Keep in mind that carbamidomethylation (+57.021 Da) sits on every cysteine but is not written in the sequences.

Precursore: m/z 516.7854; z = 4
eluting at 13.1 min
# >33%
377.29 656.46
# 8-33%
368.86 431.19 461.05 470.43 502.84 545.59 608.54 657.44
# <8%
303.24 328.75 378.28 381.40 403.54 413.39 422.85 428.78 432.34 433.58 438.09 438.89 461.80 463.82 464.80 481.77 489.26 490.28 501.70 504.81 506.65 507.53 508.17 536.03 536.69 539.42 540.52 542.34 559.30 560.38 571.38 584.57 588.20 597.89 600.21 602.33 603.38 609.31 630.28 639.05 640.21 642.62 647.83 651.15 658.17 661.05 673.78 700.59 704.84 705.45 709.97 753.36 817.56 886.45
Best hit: IKERVEEKEGIPPQQQR
Certainty: 0.99
Calculated monoisotopic mass: 2063.1124 Da
Mass error: +0.1 ppm
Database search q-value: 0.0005
Organism: Homo sapiens
Order not fixed by the main ion series: I1-E9, G10-I11, Q15-R17
Matched peaks: 656.46 y5 or b11++ | 377.29 y6++ | 470.43 b12+++ | 545.59 b14+++ | 502.84 b13+++ | 608.54 y15+++ or b5-H2O | 431.19 y3 | 559.30 y4 | 571.38 b9++ | 704.84 b12++ | 560.38 y4 isotope

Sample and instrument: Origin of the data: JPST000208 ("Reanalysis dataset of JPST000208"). organism=Homo sapiens. Recorded for this sample: material: cultured cells; health: colorectal cancer; mixed cell lines: SW480 (non-metastatic) and SW620 (metastatic). Proteolysis was carried out with trypsin. What were the spectra measured on? LTQ Orbitrap Velos. Fragment masses are of low resolution, good to about 0.5 m/z.